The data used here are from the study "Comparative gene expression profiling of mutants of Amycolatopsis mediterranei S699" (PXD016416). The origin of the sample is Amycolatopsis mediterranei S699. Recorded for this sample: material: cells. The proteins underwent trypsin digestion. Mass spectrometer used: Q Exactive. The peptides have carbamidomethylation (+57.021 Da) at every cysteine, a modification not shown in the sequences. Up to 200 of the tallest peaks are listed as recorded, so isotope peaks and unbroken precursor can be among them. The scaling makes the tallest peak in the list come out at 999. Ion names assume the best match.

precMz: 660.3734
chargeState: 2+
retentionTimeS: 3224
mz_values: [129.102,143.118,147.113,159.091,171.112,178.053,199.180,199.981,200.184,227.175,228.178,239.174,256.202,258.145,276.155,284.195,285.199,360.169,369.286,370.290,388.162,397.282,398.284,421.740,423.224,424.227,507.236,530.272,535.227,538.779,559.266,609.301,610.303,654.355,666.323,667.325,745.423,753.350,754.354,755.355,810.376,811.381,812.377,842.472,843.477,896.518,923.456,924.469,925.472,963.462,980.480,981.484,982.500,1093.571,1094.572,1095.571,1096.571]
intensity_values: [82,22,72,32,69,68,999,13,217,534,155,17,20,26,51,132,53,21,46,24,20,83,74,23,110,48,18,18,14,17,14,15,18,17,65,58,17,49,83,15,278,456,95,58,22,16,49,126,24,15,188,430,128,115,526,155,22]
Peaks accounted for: y1+ +K 147.113; y2+ +E 276.155; y3+ +F 423.224; y4+ +W 609.301; y5+ +G 666.323; y6+ +S 753.350; y7+ +G 810.376; y8+ +I 923.456; y9+ +G 980.480; y10+ +L 1093.571; b2+ +LI 227.175; b4+ +LG 397.282; y1-H2O+ 129.102; y2-H2O+ 258.145; y9-NH3+ 963.462; y10-NH3++ 538.779; a2+ 199.180; a4+ 369.286; internal LG-CO 143.118; internal LG 171.112; internal ILG 284.195; internal GSGW 388.162; W immonium 159.091; a2+ isotope 200.184; b2+ isotope 228.178; internal ILG isotope 285.199; a4+ isotope 370.290; y3+ isotope 424.227; y5+ isotope 667.325
Best candidate: LILGIGSGWFEK (0.99)
Mods: none; Calculated monoisotopic mass: 1318.7285 Da; Error: +2.8 ppm; Explained intensity: 59%; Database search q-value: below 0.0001; Taxon: Amycolatopsis mediterranei; Neutral mass: 1318.732 Da; Residues whose order the peaks leave open: none